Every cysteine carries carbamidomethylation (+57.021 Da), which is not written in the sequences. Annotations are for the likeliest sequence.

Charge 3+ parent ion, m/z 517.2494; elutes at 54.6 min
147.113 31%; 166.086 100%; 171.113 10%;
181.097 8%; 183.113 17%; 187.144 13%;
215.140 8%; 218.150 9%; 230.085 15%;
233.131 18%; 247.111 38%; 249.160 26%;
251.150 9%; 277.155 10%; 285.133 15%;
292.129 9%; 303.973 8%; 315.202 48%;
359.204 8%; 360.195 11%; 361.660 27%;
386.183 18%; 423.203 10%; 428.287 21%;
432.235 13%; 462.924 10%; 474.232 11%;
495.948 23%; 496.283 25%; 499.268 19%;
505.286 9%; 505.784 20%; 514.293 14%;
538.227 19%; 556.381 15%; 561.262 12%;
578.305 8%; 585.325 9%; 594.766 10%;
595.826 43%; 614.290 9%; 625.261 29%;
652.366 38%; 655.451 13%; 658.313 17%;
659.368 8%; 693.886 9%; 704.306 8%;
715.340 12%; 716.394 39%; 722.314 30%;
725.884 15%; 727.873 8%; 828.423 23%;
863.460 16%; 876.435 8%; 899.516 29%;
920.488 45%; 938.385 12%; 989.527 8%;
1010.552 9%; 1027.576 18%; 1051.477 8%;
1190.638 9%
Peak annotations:
y3 423.203
y4 538.227
y5 625.261
y6 722.314
y6(2+) 361.660
y8 938.385
y9 1051.477
y10(2+) 594.766
b2 215.140
b4 499.268
b7 828.423
y3-CH4SO 359.204
y4-CH4SO 474.232
y5-CH4SO 561.262
y6-CH4SO 658.313
y6-H2O 704.306
a2 187.144
Proposed sequence: ITFHITDPSDM[Oxidation]TR (prob. 99%)
Calculated monoisotopic mass: 1548.7242 Da; Mass error: +1.4 ppm; Neutral mass: 1548.726 Da

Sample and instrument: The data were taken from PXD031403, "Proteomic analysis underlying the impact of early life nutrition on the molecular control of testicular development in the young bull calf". This sample is of Bos taurus origin. Protein cleavage by trypsin. Acquired on Q Exactive with HCD.